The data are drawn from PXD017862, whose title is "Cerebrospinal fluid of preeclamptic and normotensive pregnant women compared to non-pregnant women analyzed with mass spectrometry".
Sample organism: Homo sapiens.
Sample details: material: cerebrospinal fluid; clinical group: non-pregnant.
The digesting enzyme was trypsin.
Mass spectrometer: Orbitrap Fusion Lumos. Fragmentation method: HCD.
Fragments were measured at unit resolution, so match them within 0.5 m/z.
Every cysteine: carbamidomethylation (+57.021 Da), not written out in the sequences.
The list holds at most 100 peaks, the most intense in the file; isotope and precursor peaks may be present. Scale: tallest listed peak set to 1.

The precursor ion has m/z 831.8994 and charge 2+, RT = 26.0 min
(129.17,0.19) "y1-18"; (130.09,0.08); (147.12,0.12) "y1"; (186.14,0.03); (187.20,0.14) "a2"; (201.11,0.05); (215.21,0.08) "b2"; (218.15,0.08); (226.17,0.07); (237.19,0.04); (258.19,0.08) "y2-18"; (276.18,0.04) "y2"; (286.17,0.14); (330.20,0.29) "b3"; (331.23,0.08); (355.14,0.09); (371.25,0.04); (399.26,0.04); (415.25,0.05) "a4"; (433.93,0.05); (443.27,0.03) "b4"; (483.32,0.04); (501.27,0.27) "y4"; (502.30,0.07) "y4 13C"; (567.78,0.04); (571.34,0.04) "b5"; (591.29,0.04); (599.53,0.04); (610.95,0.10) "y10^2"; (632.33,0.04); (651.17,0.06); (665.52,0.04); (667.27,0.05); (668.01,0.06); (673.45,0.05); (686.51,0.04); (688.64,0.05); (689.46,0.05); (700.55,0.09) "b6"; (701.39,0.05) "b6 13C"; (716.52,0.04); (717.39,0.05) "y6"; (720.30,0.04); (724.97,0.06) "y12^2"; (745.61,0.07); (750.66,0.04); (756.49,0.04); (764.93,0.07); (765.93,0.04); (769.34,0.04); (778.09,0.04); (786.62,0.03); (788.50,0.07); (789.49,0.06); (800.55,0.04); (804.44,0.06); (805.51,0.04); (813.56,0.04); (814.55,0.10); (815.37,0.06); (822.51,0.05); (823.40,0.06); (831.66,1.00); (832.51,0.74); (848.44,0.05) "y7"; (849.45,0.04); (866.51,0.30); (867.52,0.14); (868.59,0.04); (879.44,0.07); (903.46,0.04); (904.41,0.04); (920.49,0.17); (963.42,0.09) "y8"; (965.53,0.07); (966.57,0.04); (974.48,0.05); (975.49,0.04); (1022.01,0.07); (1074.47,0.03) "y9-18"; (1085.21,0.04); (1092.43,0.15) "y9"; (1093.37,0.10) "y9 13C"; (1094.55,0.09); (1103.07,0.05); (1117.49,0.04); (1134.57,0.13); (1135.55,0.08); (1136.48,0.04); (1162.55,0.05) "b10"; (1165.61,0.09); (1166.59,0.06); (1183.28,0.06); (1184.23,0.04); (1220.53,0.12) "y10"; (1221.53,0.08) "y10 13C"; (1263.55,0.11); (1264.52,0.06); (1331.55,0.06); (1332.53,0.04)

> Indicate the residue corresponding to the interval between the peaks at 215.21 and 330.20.
The difference is 114.99, which corresponds to aspartate (D), residue mass 115.03.

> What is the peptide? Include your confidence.
- TLDIKEDMSEPQEK - confident, 99%

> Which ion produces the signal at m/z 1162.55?
Peak at m/z 1162.55, assigned b10: the first 10 residues (TLDIKEDMSE), charge 1+.